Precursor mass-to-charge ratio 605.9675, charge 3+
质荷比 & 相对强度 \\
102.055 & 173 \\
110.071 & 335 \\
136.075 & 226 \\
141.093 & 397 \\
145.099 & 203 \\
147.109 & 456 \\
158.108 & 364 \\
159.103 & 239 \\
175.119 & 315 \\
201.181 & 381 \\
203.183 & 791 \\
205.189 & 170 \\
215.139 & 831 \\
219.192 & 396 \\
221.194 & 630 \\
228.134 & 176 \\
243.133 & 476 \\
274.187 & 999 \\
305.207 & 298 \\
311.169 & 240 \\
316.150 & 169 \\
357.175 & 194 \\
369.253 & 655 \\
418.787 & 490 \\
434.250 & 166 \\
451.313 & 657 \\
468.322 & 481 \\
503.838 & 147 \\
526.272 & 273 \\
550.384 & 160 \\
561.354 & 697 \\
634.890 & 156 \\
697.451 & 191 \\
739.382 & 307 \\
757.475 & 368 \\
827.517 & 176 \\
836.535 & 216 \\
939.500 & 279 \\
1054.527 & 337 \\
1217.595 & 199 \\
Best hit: IEGGIEYDSLNVHDVR (prob. 0.99)
Precursor error: +0.4 ppm
Backbone bonds with an ion: 9 of 15
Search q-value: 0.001
Protein's organism: Penaeus vannamei
Observed mass: 1814.881 Da
Stretches of unproven order: I1-E2, I5-E6, S9-L10, N11-V12, H13-D14
Annotation: 102.055 (Imm-E), 110.071 (Imm-H), 136.075 (Imm-Y), 175.119 (y1), 215.139 (a2), 228.134 (int. GGI), 243.133 (b2), 274.187 (y2), 316.150 (int. DSL), 357.175 (b4), 526.272 (y4), 739.382 (y6), 939.500 (y8), 1054.527 (y9), 1217.595 (y10)

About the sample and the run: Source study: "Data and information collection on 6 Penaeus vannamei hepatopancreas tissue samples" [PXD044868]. The biological material was derived from Penaeus vannamei. Recorded for this sample: material: hepatopancreas; treatment: white spot syndrome virus infection; time: 12 h post infection. Digestion: trypsin. Acquisition was done on Q Exactive HF.